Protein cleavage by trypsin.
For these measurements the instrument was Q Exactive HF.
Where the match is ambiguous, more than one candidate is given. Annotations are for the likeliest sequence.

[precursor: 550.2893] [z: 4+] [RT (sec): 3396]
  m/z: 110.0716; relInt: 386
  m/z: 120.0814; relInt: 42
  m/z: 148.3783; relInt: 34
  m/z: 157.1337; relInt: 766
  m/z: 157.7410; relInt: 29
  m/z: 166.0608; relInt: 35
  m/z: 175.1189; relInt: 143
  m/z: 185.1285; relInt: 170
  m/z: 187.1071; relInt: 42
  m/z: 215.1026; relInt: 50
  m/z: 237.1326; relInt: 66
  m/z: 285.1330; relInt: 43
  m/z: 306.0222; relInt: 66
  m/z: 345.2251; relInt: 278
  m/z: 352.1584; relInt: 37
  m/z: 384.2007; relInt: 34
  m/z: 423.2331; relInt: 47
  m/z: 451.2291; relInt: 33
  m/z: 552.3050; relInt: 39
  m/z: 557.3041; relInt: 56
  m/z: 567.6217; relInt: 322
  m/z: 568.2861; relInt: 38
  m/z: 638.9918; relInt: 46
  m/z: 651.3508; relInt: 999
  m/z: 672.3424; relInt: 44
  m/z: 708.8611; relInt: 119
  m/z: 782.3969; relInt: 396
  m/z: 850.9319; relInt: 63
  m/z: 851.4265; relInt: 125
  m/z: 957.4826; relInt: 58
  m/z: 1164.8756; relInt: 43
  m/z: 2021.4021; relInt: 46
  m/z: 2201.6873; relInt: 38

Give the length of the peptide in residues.
The peptide has 20 residues.

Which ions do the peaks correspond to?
{"y12 2+": 651.3508, "a2": 157.1337, "y14 2+": 782.3969, "immonium H": 110.0716, "y15 3+": 567.6217, "y3": 345.2251, "b2": 185.1285, "y1": 175.1189, "y15 2+ iso1": 851.4265, "y13 2+": 708.8611, "VH internal": 237.1326, "y15 2+": 850.9319, "y5": 557.3041, "VD internal": 215.1026, "y17 3+": 638.9918, "HF internal": 285.1330, "immonium F": 120.0814, "VD-CO internal": 187.1071, "y10 2+": 552.3050, "VHF internal": 384.2007, "VDVH internal": 451.2291}

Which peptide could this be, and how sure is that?
AIVDVHFDPTTAFRAPDVAR (99%)

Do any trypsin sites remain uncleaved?
Yes, 1; the enzyme did not cut after R14.

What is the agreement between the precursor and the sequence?
Theory gives m/z 550.2893; the error is then 0.0 ppm.

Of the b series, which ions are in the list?
b2.